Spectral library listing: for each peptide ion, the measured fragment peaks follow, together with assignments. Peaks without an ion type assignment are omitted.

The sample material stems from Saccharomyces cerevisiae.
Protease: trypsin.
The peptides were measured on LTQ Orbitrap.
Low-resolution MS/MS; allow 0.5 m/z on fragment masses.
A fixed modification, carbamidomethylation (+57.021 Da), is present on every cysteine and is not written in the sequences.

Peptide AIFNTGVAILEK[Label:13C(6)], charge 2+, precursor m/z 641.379
395.4, 3308 <y3>;
508.5, 2213 <y4>;
549.3, 8200 <y10^2>;
579.4, 3019 <y5>;
604.5, 3874 <b6>;
606.1, 1979 <y11^2>;
632.5, 10000 <precursor-H2O^2>;
735.5, 5876 <y7>;
757.5, 2580 <b8-NH3>;
836.6, 2605 <y8>;
870.6, 2786 <b9-NH3>;
887.6, 3045 <b9>;
950.6, 3666 <y9>;
1097.7, 6972 <y10>
Estimated probability: 99%